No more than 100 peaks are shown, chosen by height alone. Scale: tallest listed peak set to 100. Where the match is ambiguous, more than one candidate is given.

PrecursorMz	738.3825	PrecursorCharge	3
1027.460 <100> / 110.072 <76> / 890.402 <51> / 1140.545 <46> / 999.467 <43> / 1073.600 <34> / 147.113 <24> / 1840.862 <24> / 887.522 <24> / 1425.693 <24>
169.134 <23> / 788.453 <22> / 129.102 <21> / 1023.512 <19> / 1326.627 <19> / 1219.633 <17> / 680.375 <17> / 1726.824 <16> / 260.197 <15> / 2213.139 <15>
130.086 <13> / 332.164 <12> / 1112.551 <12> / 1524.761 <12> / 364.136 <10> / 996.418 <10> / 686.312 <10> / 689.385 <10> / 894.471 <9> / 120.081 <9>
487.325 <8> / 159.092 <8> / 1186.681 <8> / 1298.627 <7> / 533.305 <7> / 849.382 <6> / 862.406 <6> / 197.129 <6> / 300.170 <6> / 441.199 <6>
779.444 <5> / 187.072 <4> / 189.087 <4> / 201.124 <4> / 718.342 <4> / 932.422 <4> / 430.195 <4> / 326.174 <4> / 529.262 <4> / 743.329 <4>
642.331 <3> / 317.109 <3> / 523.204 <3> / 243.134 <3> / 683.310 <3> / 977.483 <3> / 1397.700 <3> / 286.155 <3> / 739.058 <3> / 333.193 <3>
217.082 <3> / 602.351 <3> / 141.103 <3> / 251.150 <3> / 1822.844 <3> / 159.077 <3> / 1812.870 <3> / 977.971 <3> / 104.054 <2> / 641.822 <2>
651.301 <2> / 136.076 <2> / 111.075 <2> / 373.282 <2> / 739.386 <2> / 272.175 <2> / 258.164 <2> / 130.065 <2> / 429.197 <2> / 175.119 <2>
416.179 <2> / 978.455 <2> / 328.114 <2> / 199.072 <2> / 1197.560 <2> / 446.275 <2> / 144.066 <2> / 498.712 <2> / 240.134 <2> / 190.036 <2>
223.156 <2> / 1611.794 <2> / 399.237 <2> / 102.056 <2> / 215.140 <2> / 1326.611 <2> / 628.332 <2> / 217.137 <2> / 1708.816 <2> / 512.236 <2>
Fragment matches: 147.113 = y1 +K | 260.197 = y2 +L | 373.282 = y3 +L | 487.325 = y4 +N | 602.351 = y5 +D | 689.385 = y6 +S | 788.453 = y7 +V | 887.522 = y8 +V | 1073.600 = y9 +W | 1186.681 = y10 +L | 686.312 = b6 | 743.329 = b7 +G | 890.402 = b8 +F | 1027.460 = b9 +H | 1140.545 = b10 +L | 1326.627 = b11 +W | 1425.693 = b12 +V | 1524.761 = b13 +V | 1611.794 = b14 +S | 1726.824 = b15 +D | 1840.862 = b16 +N | 977.483 = b17^2 +L | 129.102 = y1-H2O | 130.086 = y1-NH3 | 1708.816 = b15-H2O | 1822.844 = b16-H2O | 201.124 = a2 | 862.406 = a8 | 999.467 = a9 | 1112.551 = a10 | 1298.627 = a11 | 1397.700 = a12 | 1812.870 = a16 | 2213.139 = prec | 159.077 = internal-AN(deam)-CO | 187.072 = internal-AN(deam) | 223.156 = internal-HL-CO | 251.150 = internal-HL | 272.175 = internal-LW-CO | 286.155 = internal-WV | 300.170 = internal-LW | 317.109 = internal-SDN | 399.237 = internal-LWV | 416.179 = internal-VSDN | 430.195 = internal-SDNL | 110.072 = immonium H | 120.081 = immonium F | 159.092 = immonium W | 111.075 = immonium H 13C
Putative peptide: DLDRAN(deam)GFHLWVVSDNLLK - very likely, 90%
Chemical formula: C100H153N27O30 | Monoisotopic mass: 2212.1277 Da | Precursor error: -0.9 ppm | Share of listed intensity explained: 75% | Backbone bonds with an ion: 13 of 18 | Protein match: Aspartate-semialdehyde dehydrogenase (asd, Q04797) | Location: 309-327 | Species: Bacillus subtilis | Precursor neutral mass: 2212.126 Da | Order not fixed by the main ion series: D1-N6

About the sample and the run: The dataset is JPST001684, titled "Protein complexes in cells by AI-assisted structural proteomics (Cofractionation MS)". Sample organism: Bacillus subtilis subsp. subtilis str. 168. The peptides come from proteins digested with trypsin. The experiment used Q Exactive as its mass spectrometer.